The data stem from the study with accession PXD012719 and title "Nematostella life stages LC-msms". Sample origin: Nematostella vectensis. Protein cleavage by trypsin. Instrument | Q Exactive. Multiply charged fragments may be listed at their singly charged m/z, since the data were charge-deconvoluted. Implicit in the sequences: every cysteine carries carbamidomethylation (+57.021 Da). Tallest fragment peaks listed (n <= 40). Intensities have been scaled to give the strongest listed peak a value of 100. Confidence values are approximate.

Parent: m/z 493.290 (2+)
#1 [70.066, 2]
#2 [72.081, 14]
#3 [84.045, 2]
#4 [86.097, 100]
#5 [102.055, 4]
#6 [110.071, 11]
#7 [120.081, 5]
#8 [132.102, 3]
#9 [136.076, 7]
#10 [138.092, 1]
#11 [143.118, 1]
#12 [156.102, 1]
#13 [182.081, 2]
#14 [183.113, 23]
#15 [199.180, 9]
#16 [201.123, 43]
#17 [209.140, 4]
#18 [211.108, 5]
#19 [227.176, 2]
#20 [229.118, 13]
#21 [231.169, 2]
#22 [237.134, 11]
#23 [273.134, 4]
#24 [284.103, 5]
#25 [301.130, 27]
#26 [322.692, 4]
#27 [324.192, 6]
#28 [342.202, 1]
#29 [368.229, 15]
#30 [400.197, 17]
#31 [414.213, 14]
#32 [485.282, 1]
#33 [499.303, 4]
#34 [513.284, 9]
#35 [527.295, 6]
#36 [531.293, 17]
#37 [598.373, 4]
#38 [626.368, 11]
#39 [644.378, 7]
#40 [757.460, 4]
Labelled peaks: y1 132.10, y2 231.17, y3 368.23, y4 531.29, y5 644.38, y5²⁺ 322.69, y6 757.46, b2 229.12, b3 342.20, y4-H2O 513.28, b2-H2O 211.11, b3-H2O 324.19, a1 102.06, a2 201.12, internal-LL-CO 199.18, internal-HV-CO 209.14, internal-LL 227.18, internal-HV 237.13, internal-YH-CO 273.13, internal-YH 301.13, internal-YHV 400.20, internal-LYH 414.21, internal-LLYH 527.30, immonium V 72.08, immonium E-H2O 84.05, immonium L/I 86.10, immonium H 110.07, immonium Y 136.08
Best candidate: EVLLYHVI - 99%
Modified residues: none
Chemical formula: C48H76N10O12
Calculated mass: 984.5644 Da
Bonds covered: 6 of 7
Neutral mass: 984.565 Da
Residues the ladder does not order: E1-V2